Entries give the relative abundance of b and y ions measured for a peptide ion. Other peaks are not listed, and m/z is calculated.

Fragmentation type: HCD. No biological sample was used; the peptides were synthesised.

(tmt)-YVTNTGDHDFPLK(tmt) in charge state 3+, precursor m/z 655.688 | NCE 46
293.710; 2 "y_3^2+" | 376.276; 100 "y_1" | 393.234; 86 "b_1" | 489.360; 38 "y_2" | 492.302; 55 "b_2" | 559.277; 8 "b_8^2+" | 586.413; 72 "y_3" | 593.350; 33 "b_3" | 616.791; 9 "b_9^2+" | 707.393; 26 "b_4"
733.481; 16 "y_4" | 808.440; 7 "b_5" | 848.508; 4 "y_5" | 865.462; 7 "b_6" | 980.489; 38 "b_7"

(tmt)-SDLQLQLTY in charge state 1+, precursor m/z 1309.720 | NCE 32
317.202; 4 "b_1" | 432.229; 39 "b_2" | 545.313; 27 "b_3" | 673.372; 90 "b_4" | 786.456; 61 "b_5" | 914.514; 100 "b_6" | 1027.599; 40 "b_7" | 1128.646; 17 "b_8"

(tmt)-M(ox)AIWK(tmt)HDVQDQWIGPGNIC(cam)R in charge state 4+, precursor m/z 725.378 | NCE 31
175.119; 3 "y_1" | 335.150; 3 "y_2" | 358.679; 18 "y_6^2+" | 387.190; 11 "y_7^2+" | 443.732; 3 "y_8^2+" | 448.234; 3 "y_3" | 452.921; 7 "b_7^3+" | 485.944; 5 "b_8^3+" | 528.630; 7 "b_9^3+" | 552.836; 4 "b_5^2+"
561.327; 2 "b_3" | 562.277; 2 "y_4" | 566.973; 24 "b_10^3+" | 609.659; 54 "b_11^3+" | 619.298; 8 "y_5" | 621.365; 3 "b_6^2+" | 671.685; 24 "b_12^3+" | 678.879; 9 "b_7^2+" | 709.380; 6 "b_13^3+" | 716.351; 34 "y_6"
728.413; 13 "b_8^2+" | 773.372; 100 "y_7" | 792.442; 6 "b_9^2+" | 849.956; 17 "b_10^2+" | 886.456; 29 "y_8" | 913.985; 39 "b_11^2+" | 1007.024; 14 "b_12^2+" | 1063.567; 5 "b_13^2+" | 1072.536; 8 "y_9" | 1092.077; 3 "b_14^2+"
1200.594; 2 "y_10" | 1315.621; 2 "y_11"

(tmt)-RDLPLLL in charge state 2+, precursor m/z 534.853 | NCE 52
132.102; 13 "y_1" | 245.186; 6 "y_2" | 356.221; 100 "b_4^2+" | 386.271; 29 "b_1" | 412.763; 6 "b_5^2+" | 501.298; 68 "b_2" | 614.382; 16 "b_3" | 711.435; 13 "b_4" | 824.519; 3 "b_5"

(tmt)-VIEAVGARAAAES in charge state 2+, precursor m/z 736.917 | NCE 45
106.050; 3 "y_1" | 235.092; 4 "y_2" | 306.130; 2 "y_3" | 329.239; 100 "b_1" | 442.323; 31 "b_2" | 513.319; 10 "b_8^2+" | 571.365; 61 "b_3" | 604.305; 5 "y_6" | 642.402; 75 "b_4" | 675.342; 3 "y_7"
732.363; 7 "y_8" | 741.471; 34 "b_5" | 798.492; 25 "b_6" | 831.432; 4 "y_9" | 869.529; 11 "b_7" | 902.469; 22 "y_10" | 1031.512; 8 "y_11" | 1144.596; 10 "y_12"

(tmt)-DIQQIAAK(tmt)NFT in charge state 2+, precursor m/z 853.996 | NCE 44
345.197; 100 "b_1" | 458.281; 26 "b_2" | 586.340; 34 "b_3" | 663.911; 1 "b_8^2+" | 714.398; 29 "b_4" | 738.435; 3 "y_4" | 809.472; 3 "y_5" | 827.482; 11 "b_5" | 880.509; 4 "y_6" | 898.520; 7 "b_6"
969.557; 3 "b_7" | 993.593; 1 "y_7"

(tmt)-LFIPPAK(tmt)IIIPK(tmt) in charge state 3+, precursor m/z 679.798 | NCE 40
343.254; 52 "b_1" | 376.276; 17 "y_1" | 473.328; 100 "y_2" | 490.323; 96 "b_2" | 585.423; 6 "y_6^2+" | 586.413; 19 "y_3" | 603.407; 66 "b_3" | 613.407; 19 "b_7^2+" | 620.941; 3 "y_7^2+" | 669.468; 23 "y_8^2+"
669.949; 27 "b_8^2+" | 699.497; 13 "y_4" | 717.994; 70 "y_9^2+" | 726.491; 15 "b_9^2+" | 774.536; 4 "y_10^2+" | 783.033; 7 "b_10^2+" | 812.581; 8 "y_5" | 848.070; 2 "y_11^2+" | 868.549; 2 "b_6" | 1240.876; 1 "y_7"
1337.928; 3 "y_8" | 1434.981; 5 "y_9" | 1451.975; 1 "b_9"